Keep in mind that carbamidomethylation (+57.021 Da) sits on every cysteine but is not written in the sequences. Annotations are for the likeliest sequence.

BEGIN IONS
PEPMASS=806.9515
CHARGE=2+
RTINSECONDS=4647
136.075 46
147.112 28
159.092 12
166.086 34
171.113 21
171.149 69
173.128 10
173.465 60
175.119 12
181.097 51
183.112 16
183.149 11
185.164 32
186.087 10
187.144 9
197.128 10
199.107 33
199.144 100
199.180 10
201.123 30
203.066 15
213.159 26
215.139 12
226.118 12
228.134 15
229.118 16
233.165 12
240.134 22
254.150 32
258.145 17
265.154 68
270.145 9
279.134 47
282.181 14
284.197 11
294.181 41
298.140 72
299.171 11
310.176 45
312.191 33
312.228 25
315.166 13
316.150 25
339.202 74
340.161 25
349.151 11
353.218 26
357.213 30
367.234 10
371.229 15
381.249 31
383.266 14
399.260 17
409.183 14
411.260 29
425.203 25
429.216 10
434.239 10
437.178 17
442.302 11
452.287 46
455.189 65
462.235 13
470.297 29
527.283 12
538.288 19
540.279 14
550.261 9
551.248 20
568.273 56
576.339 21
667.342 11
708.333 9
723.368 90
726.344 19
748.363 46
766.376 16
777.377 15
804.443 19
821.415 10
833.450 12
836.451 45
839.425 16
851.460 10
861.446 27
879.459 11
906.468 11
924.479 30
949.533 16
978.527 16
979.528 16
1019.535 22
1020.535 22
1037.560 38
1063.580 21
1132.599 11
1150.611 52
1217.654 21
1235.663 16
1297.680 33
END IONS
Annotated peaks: [(166.086, "y1 +F"), (265.154, "y2 +V"), (576.339, "y5 +PTI"), (804.443, "y7 +DL"), (199.144, "b2 +VV"), (312.228, "b3 +I"), (399.260, "b4 +S"), (470.297, "b5 +A"), (924.479, "b10"), (1037.560, "b11 +L"), (1235.663, "b13 +PT"), (381.249, "b4-H2O"), (452.287, "b5-H2O"), (906.468, "b10-H2O"), (1020.535, "b11-NH3"), (1217.654, "b13-H2O"), (171.149, "a2"), (442.302, "a5"), (226.118, "int. PAG"), (240.134, "int. APA"), (294.181, "int. LPT-H2O"), (312.191, "int. LPT"), (340.161, "int. PAGN"), (371.229, "int. VISA"), (411.260, "int. PTIV"), (455.189, "int. PAGND"), (568.273, "int. PAGNDL")]
Rank 1: VVISAPAGNDLPTIVF (99%)
Calculated mass: 1611.8872 Da; Mass error: +0.8 ppm; Intensity explained: 35%; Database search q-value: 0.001; Observed mass: 1611.888 Da; Order not fixed by the main ion series: P6-N9, P12-T13

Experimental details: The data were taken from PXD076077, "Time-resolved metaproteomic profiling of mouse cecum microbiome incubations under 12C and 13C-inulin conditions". Protein cleavage by trypsin. Acquired on Orbitrap Fusion with HCD.